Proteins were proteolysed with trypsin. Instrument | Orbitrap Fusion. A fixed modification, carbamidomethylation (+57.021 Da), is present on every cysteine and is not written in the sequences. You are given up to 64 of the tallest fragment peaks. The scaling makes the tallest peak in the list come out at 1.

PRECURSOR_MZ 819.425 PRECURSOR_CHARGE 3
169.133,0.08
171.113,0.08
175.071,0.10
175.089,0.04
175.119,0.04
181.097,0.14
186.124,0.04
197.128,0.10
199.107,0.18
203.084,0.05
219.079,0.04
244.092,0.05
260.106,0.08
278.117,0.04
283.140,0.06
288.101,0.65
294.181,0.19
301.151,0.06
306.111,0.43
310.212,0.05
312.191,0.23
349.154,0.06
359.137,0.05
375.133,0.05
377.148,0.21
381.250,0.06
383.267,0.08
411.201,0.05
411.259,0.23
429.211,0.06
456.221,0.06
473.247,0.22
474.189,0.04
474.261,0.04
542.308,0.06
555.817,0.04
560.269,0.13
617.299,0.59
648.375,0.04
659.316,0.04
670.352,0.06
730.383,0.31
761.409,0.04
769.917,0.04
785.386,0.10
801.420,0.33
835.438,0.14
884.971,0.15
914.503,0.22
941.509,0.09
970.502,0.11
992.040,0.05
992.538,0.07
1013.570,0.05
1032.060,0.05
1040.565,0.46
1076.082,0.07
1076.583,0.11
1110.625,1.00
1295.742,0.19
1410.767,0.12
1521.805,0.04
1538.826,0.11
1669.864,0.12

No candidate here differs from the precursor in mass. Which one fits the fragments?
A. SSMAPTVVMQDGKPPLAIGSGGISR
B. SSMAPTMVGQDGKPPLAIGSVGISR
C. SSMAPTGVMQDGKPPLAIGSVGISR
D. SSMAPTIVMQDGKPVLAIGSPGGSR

Answer: D
Matching the b and y ions to the spectrum gives 8 for A, 8 for B, 8 for C and 24 for D.

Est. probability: 99%
Labelled peaks:
1110.625  y12
288.101  b3-H2O
617.299  y7
1040.565  y21²⁺
306.111  b3
801.420  y9
730.383  y8
312.191  int(PTI)
411.259  int(PTIV)
914.503  y10
473.247  y5
377.148  b4
294.181  int(PTI-H2O)
1295.742  y14
199.107  int(PT)
884.971  y18²⁺
835.438  y17²⁺
181.097  int(PT-H2O)
1410.767  y15
1669.864  y17
1538.826  y16
1076.583  y22²⁺ 13C
175.071  b2
197.128  int(PV)
941.509  y19²⁺
260.106  int(MQ)
171.113  int(IG)
169.133  int(PV-CO)
1076.082  y22²⁺
992.538  y20²⁺ 13C
301.151  int(DGK)
381.250  int(PVLA)
349.154  a4
429.211  int(QDGK)
456.221  y5-NH3
310.212  int(PVL)
244.092  int(QD)
375.133  int(MQD)
1013.570  y11
359.137  b4-H2O
203.084  int(MA)
992.040  y20²⁺
761.409  y16-NH3²⁺
175.119  y1
278.117  a3
555.817  y12²⁺
186.124  int(GK)
175.089  int(MA-CO)
219.079  int(SM)
648.375  y14²⁺
1521.805  y16-NH3
769.917  y16²⁺